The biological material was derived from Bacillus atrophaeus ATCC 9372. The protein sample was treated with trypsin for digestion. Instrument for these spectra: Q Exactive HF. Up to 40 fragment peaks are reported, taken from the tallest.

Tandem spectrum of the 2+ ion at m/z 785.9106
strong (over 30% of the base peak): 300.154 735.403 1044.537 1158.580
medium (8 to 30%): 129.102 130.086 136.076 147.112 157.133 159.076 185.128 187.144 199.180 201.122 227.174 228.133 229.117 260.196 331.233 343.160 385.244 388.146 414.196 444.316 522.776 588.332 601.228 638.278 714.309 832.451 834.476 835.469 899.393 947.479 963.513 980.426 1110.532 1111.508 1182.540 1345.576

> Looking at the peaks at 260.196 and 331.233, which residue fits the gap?
Gap 71.037: alanine (A), residue mass 71.037.

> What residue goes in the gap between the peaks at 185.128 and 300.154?
Between the peaks lies a gap of 115.026, matching aspartate (D), for which the residue mass is 115.027.

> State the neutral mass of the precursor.
1569.807 Da, where the mass equals 2 times (m/z − 1.00728).

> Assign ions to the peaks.
y1 +K	147.112
y2 +L	260.196
y3 +A	331.233
y4 +I	444.316
y7 +C[+57.0215]EV	832.451
y8 +D	947.479
y9 +P	1044.537
y9++	522.776
y10 +N	1158.580
b2 +IA	185.128
b3 +D	300.154
b8	899.393
y1-H2O	129.102
y1-NH3	130.086
a2	157.133
internal DI-CO	201.122
internal IN	228.133
internal DI	229.117
internal DIN	343.160
internal ADIN	414.196
internal PDC[+57.0215]EV	601.228
internal PDC[+57.0215]EVI	714.309

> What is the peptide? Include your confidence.
IADINPDC[+57.0215]EVIALK (very strong)
Probable co-eluting peptide: TGNDAM[+15.9949]EVFEQALK (2+, m/z 784.87): b2 159.076, b4 388.146, y5 588.332, y6 735.403, y7 834.476, y8 963.513